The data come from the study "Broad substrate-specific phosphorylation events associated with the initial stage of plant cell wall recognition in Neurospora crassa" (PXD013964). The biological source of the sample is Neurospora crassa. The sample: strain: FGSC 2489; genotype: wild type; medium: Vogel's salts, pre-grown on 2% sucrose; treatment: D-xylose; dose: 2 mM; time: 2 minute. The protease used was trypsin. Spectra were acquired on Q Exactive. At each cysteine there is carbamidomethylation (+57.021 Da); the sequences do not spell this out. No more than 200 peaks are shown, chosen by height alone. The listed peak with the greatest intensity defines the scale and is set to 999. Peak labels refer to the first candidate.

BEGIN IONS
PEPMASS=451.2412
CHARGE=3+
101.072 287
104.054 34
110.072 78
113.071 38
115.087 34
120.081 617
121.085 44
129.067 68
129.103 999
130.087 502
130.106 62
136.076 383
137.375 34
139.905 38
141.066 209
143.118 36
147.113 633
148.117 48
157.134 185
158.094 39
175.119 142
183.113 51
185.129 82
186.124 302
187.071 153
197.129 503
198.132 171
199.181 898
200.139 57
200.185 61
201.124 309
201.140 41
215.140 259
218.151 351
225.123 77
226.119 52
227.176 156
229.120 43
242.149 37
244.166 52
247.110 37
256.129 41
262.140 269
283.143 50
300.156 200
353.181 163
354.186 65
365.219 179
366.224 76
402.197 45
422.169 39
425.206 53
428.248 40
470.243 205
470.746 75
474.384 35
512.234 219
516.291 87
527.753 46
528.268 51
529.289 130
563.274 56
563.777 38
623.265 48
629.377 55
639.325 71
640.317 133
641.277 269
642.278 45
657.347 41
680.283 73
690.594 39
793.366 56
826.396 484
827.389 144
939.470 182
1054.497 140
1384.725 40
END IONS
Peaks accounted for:
- 147.113: y1 +K
- 262.140: y2 +D
- 425.206: y3 +Y
- 512.234: y4 +S
- 641.277: y5 +E
- 826.396: y7 +GK
- 939.470: y8 +L
- 470.243: y8++
- 1054.497: y9 +D
- 527.753: y9++
- 563.274: y10++ +A
- 227.176: b2 +LL
- 129.103: y1-H2O
- 130.087: y1-NH3
- 623.265: y5-H2O
- 199.181: a2
- 300.156: LAD internal
- 402.197: GKES internal
- 428.248: LGKE internal
- 136.076: immonium Y
- 130.106: y1-H2O isotope
- 148.117: y1 isotope
- 200.185: a2 isotope
- 470.746: y8++ isotope
- 563.777: y10++ isotope
- 642.278: y5 isotope
Possible peptides:
1. LLADLGKESYDK 99%
Modifications: none
Calculated mass: 1350.7031 Da
Precursor error: -1.0 ppm
Matched intensity: 51%
Backbone bonds with an ion: 9 of 11
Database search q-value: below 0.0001
Protein match: Eukaryotic translation initiation factor 5 (NCU00366, Q7RYU2)
Precursor neutral mass: 1350.702 Da
Order taken from the database: G6-K7